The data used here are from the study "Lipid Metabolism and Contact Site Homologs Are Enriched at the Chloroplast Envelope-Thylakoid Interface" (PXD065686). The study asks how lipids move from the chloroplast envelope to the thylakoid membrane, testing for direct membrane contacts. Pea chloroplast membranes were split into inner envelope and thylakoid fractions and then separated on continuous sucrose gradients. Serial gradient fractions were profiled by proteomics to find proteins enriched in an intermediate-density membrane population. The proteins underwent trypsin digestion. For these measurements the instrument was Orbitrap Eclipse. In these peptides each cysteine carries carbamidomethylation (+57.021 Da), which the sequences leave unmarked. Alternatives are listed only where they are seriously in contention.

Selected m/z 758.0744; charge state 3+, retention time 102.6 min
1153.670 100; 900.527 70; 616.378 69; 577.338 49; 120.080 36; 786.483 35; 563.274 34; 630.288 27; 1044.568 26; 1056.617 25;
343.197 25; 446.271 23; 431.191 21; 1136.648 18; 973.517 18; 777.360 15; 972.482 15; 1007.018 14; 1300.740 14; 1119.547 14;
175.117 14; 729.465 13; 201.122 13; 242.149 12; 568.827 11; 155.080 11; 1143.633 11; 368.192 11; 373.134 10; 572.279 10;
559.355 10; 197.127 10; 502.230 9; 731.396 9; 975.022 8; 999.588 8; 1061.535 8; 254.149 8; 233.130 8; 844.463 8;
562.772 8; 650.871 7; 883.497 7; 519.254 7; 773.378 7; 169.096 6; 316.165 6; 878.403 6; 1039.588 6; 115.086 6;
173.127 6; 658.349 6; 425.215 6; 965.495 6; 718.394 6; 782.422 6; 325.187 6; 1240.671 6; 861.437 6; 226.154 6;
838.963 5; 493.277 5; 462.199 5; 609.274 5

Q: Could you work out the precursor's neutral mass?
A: 2271.201 Da, which is the difference m/z − 1.00728 multiplied by 3.

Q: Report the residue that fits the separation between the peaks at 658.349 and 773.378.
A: The gap amounts to 115.029; the matching residue is aspartate (D) at residue mass 115.027.

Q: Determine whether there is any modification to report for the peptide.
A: Modifications to report: none.

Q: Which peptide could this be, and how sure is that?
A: AAVTPAFDAQFPGVNGLGISIAR (99%)

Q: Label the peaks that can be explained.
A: 175.117 (y1); 446.271 (y4); 559.355 (y5); 616.378 (y6); 729.465 (y7); 786.483 (y8); 900.527 (y9); 999.588 (y10); 1056.617 (y11); 1153.670 (y12); 577.338 (y12++); 1300.740 (y13); 650.871 (y13++); 242.149 (b3); 343.197 (b4); 658.349 (b7); 773.378 (b8); 972.482 (b10); 1119.547 (b11); 883.497 (y9-NH3); 1039.588 (y11-NH3); 1136.648 (y12-NH3); 568.827 (y12-NH3++); 1007.018 (y20-H2O++); 325.187 (b4-H2O); 493.277 (b6-H2O); 115.086 (a2); 155.080 (int(PG)); 169.096 (int(PA)); 173.127 (int(VT-CO)); 201.122 (int(VT)); 254.149 (int(PGV)); 316.165 (int(PAF)); 368.192 (int(PGVN)); 425.215 (int(PGVNG)); 431.191 (int(PAFD)); 462.199 (int(FDAQ)); 502.230 (int(PAFDA)); 630.288 (int(PAFDAQ)); 120.080 (Imm-F)

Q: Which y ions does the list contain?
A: y1, y4, y5, y6, y7, y8, y9, y10, y11, y12 and y13.